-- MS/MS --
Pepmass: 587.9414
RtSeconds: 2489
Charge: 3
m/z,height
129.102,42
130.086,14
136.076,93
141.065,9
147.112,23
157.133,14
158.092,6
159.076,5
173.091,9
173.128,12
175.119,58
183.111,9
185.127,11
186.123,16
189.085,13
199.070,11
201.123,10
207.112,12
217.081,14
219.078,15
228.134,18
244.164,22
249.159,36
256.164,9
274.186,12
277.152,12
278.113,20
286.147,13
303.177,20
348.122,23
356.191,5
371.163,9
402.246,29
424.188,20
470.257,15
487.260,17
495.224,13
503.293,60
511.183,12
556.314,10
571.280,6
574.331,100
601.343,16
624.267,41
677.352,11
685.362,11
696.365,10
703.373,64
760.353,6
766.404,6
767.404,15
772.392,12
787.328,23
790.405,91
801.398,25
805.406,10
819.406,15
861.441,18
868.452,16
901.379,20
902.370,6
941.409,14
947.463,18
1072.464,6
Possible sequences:
1) YIM(+15.99)AEYNASEATVQR, 0.99
PTMs: oxidation on M3; Monoisotopic mass: 1760.8039 Da; Bonds covered: 13 of 14; Protein's organism: Nasonia vitripennis; Measured neutral mass: 1760.802 Da
Peak annotations: 175.119 y1; 303.177 y2; 402.246 y3; 503.293 y4; 574.331 y5; 703.373 y6; 790.405 y7; 861.441 y8; 277.152 b2; 424.188 b3; 495.224 b4; 624.267 b5; 787.328 b6; 901.379 b7; 158.092 y1-17; 286.147 y2-17; 556.314 y5-18; 685.362 y6-18; 772.392 y7-18; 249.159 a2; 141.065 int AS-18; 159.076 int AS; 173.091 int AT; 173.128 int TV-28; 183.111 int TV-18; 189.085 int SE-28; 199.070 int SE-18; 201.123 int TV; 217.081 int SE; 219.078 int M(+15.99)A; 228.134 int VQ; 278.113 int YN; 348.122 int M(+15.99)AE; 511.183 int M(+15.99)AEY; 136.076 imm Y

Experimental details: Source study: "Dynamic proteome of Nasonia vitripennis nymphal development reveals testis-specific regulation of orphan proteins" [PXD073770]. This one is from Nasonia vitripennis. The peptides result from digestion with trypsin. The spectra were recorded on Q Exactive HF.